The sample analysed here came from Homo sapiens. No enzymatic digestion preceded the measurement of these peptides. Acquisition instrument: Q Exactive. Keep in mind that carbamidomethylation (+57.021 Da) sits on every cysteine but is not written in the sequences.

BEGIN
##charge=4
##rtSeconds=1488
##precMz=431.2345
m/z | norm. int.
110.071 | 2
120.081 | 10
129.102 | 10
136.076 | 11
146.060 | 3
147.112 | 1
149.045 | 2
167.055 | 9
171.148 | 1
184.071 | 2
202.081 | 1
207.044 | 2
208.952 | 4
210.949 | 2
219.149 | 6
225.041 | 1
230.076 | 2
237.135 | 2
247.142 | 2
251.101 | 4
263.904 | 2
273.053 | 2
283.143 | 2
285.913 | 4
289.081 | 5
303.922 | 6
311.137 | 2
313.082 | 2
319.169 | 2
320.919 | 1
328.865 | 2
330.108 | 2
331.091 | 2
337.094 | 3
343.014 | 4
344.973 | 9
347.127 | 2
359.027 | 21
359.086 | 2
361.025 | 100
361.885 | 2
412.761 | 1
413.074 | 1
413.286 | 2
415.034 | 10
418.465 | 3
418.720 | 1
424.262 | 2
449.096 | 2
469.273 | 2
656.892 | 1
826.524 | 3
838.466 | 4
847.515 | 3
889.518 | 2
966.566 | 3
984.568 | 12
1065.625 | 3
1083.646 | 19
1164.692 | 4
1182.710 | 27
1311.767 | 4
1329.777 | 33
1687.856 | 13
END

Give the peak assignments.
y(1) +K: 147.11
y(7): 847.52
y(7)²⁺: 424.26
y(8) +H: 984.57
y(8)³⁺: 328.87
y(9) +V: 1083.65
y(9)³⁺: 361.89
y(10) +V: 1182.71
y(11) +F: 1329.78
b(2) +ND: 230.08
y(1)-H2O: 129.10
a(2): 202.08
imm H: 110.07
imm F: 120.08
imm Y: 136.08

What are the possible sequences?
{"NDYFVVHMKQKGKK": "99%"}

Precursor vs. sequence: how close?
The calculated m/z is 431.2344, so the error is +0.3 ppm.